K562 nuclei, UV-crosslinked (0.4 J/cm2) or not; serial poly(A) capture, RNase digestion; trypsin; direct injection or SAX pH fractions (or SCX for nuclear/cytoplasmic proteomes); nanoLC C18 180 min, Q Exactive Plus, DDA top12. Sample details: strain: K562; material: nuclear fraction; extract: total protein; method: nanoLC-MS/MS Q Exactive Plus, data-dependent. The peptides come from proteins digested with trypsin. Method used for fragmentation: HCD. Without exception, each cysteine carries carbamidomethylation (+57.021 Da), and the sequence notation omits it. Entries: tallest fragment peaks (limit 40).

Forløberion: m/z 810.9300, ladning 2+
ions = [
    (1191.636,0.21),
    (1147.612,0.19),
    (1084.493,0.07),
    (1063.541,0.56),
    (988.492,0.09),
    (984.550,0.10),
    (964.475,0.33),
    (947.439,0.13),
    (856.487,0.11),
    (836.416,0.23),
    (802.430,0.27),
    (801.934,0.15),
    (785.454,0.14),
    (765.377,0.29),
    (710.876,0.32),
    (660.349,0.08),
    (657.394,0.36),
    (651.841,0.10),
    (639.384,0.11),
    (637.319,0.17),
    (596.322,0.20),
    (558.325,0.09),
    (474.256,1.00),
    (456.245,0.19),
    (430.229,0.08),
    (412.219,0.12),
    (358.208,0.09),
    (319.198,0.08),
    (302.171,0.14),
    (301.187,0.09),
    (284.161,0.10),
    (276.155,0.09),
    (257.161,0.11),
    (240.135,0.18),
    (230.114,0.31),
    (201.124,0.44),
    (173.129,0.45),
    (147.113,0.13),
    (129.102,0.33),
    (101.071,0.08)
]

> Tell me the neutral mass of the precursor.
Neutral mass = 2 × (m/z − 1.00728) = 1619.845 Da.

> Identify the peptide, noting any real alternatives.
SLTQKVQAGAYPTEK (confidence 99%)

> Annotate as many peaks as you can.
147.113 = y1+, 276.155 = y2+, 474.256 = y4+, 637.319 = y5+, 765.377 = y7+, 836.416 = y8+, 964.475 = y9+, 1063.541 = y10+, 1191.636 = y11+, 596.322 = y11++, 660.349 = y12++, 710.876 = y13++, 201.124 = b2+, 302.171 = b3+, 430.229 = b4+, 558.325 = b5+, 657.394 = b6+, 785.454 = b7+, 856.487 = b8+, 984.550 = b10+, 1147.612 = b11+, 129.102 = y1-H2O+, 456.245 = y4-H2O+, 947.439 = y9-NH3+, 651.841 = y12-NH3++, 284.161 = b3-H2O+, 412.219 = b4-H2O+, 639.384 = b6-H2O+, 173.129 = a2+, 801.934 = p-H2O++, 230.114 = internal TQ, 257.161 = internal QK, 358.208 = internal TQK, 101.071 = imm Q, 802.430 = p-H2O++ iso1

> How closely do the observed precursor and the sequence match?
The calculated value is m/z 810.9332, and the resulting error is -4.0 ppm.

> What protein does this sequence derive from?
Neuroguidin (NGDN, Q8NEJ9), residues 34 to 48.

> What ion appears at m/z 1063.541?
m/z 1063.541 is y10+: the last 10 residues (VQAGAYPTEK), charge 1+.